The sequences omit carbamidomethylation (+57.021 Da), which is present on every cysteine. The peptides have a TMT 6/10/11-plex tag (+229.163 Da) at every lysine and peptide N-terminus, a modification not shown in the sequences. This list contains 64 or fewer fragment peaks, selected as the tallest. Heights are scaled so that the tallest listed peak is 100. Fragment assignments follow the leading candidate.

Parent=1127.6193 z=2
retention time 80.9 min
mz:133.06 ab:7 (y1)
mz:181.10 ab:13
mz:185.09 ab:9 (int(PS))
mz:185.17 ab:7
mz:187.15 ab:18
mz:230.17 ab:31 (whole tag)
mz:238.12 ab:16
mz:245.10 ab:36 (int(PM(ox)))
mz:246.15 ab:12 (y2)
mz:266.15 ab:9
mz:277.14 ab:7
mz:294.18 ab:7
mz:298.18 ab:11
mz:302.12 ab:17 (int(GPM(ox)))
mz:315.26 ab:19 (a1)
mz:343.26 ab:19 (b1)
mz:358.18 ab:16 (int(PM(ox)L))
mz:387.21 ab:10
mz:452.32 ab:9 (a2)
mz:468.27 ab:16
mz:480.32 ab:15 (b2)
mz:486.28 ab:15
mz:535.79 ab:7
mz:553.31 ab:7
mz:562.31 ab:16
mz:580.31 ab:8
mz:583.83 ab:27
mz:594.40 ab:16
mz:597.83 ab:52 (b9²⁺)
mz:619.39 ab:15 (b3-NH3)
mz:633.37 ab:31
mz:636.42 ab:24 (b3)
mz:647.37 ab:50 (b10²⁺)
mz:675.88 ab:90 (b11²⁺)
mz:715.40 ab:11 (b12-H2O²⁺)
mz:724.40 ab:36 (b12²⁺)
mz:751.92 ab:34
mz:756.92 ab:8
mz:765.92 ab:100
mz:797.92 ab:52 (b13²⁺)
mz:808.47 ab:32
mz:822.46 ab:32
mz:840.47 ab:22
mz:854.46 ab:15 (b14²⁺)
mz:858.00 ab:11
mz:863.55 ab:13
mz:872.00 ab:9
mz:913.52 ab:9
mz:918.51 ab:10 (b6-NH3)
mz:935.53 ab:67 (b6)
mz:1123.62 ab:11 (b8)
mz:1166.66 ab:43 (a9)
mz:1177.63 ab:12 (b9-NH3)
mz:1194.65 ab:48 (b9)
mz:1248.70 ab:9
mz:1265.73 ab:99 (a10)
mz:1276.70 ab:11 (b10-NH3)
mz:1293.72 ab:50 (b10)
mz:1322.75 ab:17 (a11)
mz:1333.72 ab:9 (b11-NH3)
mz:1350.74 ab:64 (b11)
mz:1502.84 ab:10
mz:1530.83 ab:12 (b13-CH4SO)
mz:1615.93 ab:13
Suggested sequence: IHRPSDTSAVGPM(ox)LVTTLN (secure, 98%)
Modified residues: oxidation on M13
Calculated mass: 2253.1990 Da
Share of listed intensity explained: 65%
Bonds covered: 13 of 18
Protein's organism: Desulfitobacterium hafniense
Order not shown by the fragments: P4-D6, T7-S8, V15-T17

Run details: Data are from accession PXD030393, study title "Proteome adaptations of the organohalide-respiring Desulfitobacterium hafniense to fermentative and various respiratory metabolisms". The sample was prepared from Desulfitobacterium hafniense DCB-2. Experimental condition: strain: DCB-2; material: cells; extract: OFF-Gel peptide fraction; fraction: 09. Cleaved with trypsin. Fragmentation by HCD; spectra measured on Orbitrap Fusion Lumos.